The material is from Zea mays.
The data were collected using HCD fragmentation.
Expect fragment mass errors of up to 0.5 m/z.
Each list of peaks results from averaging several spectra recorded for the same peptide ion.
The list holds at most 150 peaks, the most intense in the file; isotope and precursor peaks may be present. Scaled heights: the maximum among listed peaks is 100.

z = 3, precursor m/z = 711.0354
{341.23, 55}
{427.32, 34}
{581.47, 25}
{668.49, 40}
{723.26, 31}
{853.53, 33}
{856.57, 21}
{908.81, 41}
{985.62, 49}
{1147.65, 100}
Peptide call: LTTKPNESLYEQKPEEPK
Match confidence: low, 60%
Runners-up: n/a
Fragment ions: y15(2+) at 908.81 | b8-H2O at 853.53 | b4-NH3 or b8-H2O(2+) at 427.32 | y5-H2O or b15-NH3(3+) at 581.47 | y9 or b10 at 1147.65